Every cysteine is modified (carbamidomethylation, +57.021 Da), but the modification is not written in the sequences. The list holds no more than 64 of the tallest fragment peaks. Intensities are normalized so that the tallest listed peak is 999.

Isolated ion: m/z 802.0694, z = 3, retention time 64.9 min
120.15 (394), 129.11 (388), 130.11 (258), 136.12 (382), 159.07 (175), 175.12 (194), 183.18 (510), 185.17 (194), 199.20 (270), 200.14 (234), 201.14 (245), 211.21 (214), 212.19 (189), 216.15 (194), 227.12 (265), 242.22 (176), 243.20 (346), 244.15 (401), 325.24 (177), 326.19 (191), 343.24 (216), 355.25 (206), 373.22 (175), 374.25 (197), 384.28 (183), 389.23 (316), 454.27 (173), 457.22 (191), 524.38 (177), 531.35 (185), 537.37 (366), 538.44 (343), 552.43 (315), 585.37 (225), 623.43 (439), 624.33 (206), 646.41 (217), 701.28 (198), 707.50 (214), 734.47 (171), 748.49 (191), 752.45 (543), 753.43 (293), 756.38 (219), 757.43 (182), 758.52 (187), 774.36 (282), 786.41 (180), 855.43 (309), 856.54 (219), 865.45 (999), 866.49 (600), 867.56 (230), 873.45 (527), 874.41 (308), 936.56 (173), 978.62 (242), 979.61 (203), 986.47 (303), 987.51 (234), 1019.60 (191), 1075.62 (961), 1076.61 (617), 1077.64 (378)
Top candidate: SGGSLEDQVIQTNPILEAYGNAK (high)
Modified residues: none
Calculated monoisotopic mass: 2403.1918 Da
Precursor error: -2.2 ppm
Bond coverage: 11 of 22
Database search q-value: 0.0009
Residues the ladder does not order: S1-E6, D7-Q8, Q11-N13, G20-K23
Fragment annotation: 865.45 -> y8, 1075.62 -> y10, 1076.61 -> y10 iso1, 866.49 -> y8 iso1, 752.45 -> y7, 873.45 -> b9, 623.43 -> y6, 129.11 -> y1-H2O, 136.12 -> immonium Y, 389.23 -> y4, 552.43 -> y5, 855.43 -> b9-H2O, 874.41 -> b9 iso1, 986.47 -> b10, 753.43 -> y7 iso1, 774.36 -> b8, 201.14 -> y2-NH3, 978.62 -> y9, 987.51 -> b10 iso1, 856.54 -> b9-H2O iso1, 756.38 -> b8-H2O, 624.33 -> y6 iso1, 374.25 -> a5, 531.35 -> b6, 384.28 -> b5-H2O

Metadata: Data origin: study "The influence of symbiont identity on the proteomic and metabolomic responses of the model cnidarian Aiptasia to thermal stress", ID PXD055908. The sample analysed here came from Exaiptasia diaphana. For digestion, trypsin was used. Fragmentation was carried out by HCD, with Orbitrap Fusion Lumos as the instrument. Fragments were measured at unit resolution, so match them within 0.5 m/z.